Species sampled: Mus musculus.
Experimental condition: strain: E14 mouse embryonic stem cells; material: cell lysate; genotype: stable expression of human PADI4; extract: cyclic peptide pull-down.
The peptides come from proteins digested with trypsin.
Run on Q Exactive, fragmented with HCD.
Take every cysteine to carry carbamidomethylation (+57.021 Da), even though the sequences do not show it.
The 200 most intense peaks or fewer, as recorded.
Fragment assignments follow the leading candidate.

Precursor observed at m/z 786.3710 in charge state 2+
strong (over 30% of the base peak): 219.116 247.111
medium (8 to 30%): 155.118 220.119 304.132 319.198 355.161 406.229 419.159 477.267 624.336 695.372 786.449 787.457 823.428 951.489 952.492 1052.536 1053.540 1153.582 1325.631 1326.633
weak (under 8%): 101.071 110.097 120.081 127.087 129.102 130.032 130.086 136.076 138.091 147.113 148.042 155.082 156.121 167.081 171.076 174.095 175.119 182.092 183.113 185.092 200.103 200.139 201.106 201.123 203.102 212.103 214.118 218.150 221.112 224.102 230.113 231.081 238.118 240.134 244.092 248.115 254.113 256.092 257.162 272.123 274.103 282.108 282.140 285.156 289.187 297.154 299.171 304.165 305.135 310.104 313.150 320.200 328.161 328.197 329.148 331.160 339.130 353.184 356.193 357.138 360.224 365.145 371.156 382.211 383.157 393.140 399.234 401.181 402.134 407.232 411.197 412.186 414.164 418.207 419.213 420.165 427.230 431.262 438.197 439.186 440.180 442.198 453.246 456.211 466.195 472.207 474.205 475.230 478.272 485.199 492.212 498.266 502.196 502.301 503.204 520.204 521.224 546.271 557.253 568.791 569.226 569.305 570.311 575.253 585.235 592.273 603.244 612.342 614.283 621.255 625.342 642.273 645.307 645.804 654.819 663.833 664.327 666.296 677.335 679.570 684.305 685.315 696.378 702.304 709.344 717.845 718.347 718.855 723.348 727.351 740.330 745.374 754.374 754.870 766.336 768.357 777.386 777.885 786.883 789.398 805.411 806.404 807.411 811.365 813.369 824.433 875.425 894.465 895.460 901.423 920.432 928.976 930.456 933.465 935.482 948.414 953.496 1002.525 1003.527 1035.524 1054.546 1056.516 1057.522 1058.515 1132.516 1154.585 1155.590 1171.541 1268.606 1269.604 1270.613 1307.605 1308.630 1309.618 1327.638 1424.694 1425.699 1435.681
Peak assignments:
mz,ion
101.071,imm. Q
120.081,imm. F
129.102,y1-H2O
130.086,y1-NH3
147.113,y1
183.113,b2-CH4SO
185.092,int TT-H2O
200.103,int AQ
200.139,y2-H2O
201.123,y2-NH3
203.102,int TT
212.103,int TGA-H2O
218.150,y2
219.116,a2
220.119,a2 M+1
230.113,int TGA
240.134,b3-CH4SO
247.111,b2
248.115,b2 M+1
256.092,int GDT-H2O
272.123,int VGD
274.103,int GDT
304.132,b3
305.135,b3 M+1
319.198,y3
320.200,y3 M+1
328.161,int GAQA
331.160,int TTGA
355.161,b4-CH4SO
406.229,y4
407.232,y4 M+1
418.207,int AQAF
419.159,b4
420.165,b4 M+1
456.211,b5-CH4SO
477.267,y5
478.272,y5 M+1
492.212,a5
502.196,b5-H2O
520.204,b5
557.253,b6-CH4SO
603.244,b6-H2O
621.255,b6
624.336,y6
625.342,y6 M+1
685.315,b8-CH4SO
695.372,y7
696.378,y7 M+1
754.374,parent-CH4SO++
754.870,parent-CH4SO++ M+1
806.404,y8-NH3
807.411,y8-NH3 M+1
813.369,b9-CH4SO
823.428,y8
824.433,y8 M+1
894.465,y9
948.414,b10
951.489,y10
952.492,y10 M+1
953.496,y10 M+2
1052.536,y11
1053.540,y11 M+1
1054.546,y11 M+2
1153.582,y12
1154.585,y12 M+1
1155.590,y12 M+2
1268.606,y13
1269.604,y13 M+1
1270.613,y13 M+2
1325.631,y14
1326.633,y14 M+1
1327.638,y14 M+2
1424.694,y15
1425.699,y15 M+1
Assignment: M(ox)VGDTTGAQAFASTAK
Assignment confidence: very strong, 99%
Modified residues: oxidation on M1
Theoretical neutral mass: 1570.7297 Da
Precursor mass error: -1.4 ppm
Explained intensity: 65%
Protein: Interferon-induced transmembrane protein 1 (Ifitm1, Q9D103)
Position in protein: 67-82